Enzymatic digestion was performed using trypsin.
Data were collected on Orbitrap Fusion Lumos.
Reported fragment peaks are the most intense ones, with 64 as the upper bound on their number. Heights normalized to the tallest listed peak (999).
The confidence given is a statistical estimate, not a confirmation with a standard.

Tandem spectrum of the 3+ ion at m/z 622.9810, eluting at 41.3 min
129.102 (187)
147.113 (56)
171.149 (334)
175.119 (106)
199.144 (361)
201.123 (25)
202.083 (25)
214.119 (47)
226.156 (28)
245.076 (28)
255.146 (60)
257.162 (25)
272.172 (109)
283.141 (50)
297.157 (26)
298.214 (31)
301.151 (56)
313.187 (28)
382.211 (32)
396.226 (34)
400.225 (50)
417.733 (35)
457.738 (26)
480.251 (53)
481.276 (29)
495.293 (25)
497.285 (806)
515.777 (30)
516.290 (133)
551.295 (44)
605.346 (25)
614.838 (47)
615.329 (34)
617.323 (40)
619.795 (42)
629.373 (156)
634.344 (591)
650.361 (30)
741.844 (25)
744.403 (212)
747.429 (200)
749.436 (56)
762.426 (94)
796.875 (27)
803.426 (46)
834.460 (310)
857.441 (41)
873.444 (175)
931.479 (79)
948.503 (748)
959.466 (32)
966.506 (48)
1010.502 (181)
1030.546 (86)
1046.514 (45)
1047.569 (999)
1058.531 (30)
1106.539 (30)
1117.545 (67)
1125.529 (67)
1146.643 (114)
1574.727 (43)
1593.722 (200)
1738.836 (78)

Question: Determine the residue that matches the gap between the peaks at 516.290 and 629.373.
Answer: They sit 113.083 apart, and that matches leucine or isoleucine (L/I) (residue mass 113.084).

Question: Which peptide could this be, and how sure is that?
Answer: KKQEDIDHEDIGQGVR
How sure: confident
Competing matches: none

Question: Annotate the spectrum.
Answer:
  175.119 y1
  516.290 y5
  629.373 y6
  744.403 y7
  873.444 y8
  1010.502 y9
  1125.529 y10
  741.844 y13^2
  1738.836 y15
  129.102 b2^2
  857.441 b7
  257.162 y2-NH3
  796.875 y14-H2O^2
Likely also present: VVVNSLHPQPR, charge 2, m/z 623.36; its peaks: b2 199.144, y2 272.172, b3 298.214, y4 497.285, y5 634.344, y6 747.429, y7 834.460, y8 948.503, y9 1047.569, y10 1146.643